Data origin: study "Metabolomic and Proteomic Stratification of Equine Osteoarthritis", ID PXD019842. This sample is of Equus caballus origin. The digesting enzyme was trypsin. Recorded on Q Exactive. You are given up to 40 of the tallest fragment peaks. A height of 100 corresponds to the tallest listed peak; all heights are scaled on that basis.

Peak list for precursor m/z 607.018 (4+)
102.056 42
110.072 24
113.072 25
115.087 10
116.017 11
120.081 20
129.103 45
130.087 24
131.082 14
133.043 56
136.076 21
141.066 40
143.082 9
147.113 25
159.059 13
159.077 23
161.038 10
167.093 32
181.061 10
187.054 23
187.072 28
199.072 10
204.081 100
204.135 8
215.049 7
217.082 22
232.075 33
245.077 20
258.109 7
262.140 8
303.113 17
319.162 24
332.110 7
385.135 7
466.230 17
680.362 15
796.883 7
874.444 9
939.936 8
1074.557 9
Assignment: C(cam)AADESAENC(cam)DKSLH(cam)TLFGDK
How sure: strong
Other possibilities: none close
Modified residues: carbamidomethylation on C1, carbamidomethylation on C10 and carbamidomethylation on H15
Molecular formula: C98H153N29O39S2
Matched intensity: 79%
Backbone bonds with an ion: 10 of 20
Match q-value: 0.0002
Protein match: Albumin (ALB, P35747)
Protein's organism: Equus caballus
Measured neutral mass: 2424.043 Da
Order not fixed by the main ion series: C1-A2, D4-E5, S6-K12, S13-L14, T16-L17
Peak labels:
| m/z | ion |
|---|---|
| 147.113 | y1 |
| 262.140 | y2 |
| 319.162 | y3 |
| 466.230 | y4 |
| 680.362 | y6 |
| 874.444 | y7 |
| 1074.557 | y9 |
| 939.936 | y16(2+) |
| 232.075 | b2 |
| 303.113 | b3 |
| 129.103 | y1-H2O |
| 130.087 | y1-NH3 |
| 133.043 | a1 |
| 204.081 | a2 |
| 115.087 | internal AA-CO |
| 131.082 | internal SA-CO |
| 141.066 | internal SA-H2O |
| 143.082 | internal AA |
| 159.077 | internal SA |
| 187.072 | internal AD |
| 199.072 | internal ES-H2O |
| 217.082 | internal ES |
| 245.077 | internal DE |
| 258.109 | internal AAD |
| 332.110 | internal DES |
| 102.056 | E immonium |
| 110.072 | H immonium |
| 120.081 | F immonium |